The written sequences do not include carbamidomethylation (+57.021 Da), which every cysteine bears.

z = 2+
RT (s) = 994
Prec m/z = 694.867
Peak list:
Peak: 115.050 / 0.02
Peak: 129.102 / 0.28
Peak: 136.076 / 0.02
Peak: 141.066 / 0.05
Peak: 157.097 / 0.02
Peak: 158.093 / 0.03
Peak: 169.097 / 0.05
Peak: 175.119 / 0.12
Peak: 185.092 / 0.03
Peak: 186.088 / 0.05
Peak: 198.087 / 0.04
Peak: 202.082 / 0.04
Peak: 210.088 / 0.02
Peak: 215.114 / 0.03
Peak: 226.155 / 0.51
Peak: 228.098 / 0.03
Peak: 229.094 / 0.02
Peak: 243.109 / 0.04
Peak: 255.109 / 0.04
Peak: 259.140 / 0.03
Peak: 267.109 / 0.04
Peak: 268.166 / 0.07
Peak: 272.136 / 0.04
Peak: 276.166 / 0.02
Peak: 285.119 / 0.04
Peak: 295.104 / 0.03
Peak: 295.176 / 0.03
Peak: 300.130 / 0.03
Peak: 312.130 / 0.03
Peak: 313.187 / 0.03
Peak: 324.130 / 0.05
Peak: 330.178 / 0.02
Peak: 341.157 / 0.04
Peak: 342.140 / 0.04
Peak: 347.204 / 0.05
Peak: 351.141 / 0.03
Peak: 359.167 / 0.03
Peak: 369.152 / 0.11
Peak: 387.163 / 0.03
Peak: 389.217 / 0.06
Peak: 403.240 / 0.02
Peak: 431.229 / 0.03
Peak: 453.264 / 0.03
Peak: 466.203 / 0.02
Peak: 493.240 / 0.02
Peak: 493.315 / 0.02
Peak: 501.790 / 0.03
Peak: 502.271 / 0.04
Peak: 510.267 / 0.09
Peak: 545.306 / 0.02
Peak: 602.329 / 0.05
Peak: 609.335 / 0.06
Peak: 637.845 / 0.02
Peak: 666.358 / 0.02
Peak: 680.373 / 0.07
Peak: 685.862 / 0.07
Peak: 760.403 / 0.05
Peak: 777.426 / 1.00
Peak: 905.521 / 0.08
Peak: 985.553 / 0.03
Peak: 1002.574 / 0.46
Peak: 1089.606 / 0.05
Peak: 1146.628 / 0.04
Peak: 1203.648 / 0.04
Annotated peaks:
- y1, 175.119
- y2, 276.166
- y3, 347.204
- y4, 510.267
- y5, 609.335
- y6, 680.373
- y7, 777.426
- y7^2+, 389.217
- y8, 905.521
- y8^2+, 453.264
- y9, 1002.574
- y9^2+, 501.790
- y10, 1089.606
- y10^2+, 545.306
- y11, 1146.628
- y12, 1203.648
- y12^2+, 602.329
- y13^2+, 637.845
- y14^2+, 666.358
- b2, 115.050
- b3, 186.088
- b4, 243.109
- b5, 300.130
- b6, 387.163
- y2-NH3, 259.140
- y3-NH3, 330.178
- y4-NH3, 493.240
- y7-NH3, 760.403
- y9-NH3, 985.553
- b6-H2O, 369.152
- b7-H2O, 466.203
- b11-H2O^2+, 431.229
- a3, 158.093
- a4, 215.114
- a5, 272.136
- a6, 359.167
- prec-H2O^2+, 685.862
- SP-CO internal, 157.097
- PA internal, 169.097
- SP internal, 185.092
- GGS internal, 202.082
- PK internal, 226.155
- PAV internal, 268.166
- SPK-H2O internal, 295.176
- SPK internal, 313.187
- PKPAV internal, 493.315
- imm. Y, 136.076
Peptide: GGAGGSPKPAVYATR 0.99
Monoisotopic mass: 1387.7208 Da
Matched intensity: 82%
Stretches of unproven order: none

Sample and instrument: Conditions of this sample: run type: standard. For these spectra the fragmentation method was HCD. Source: synthetic peptides.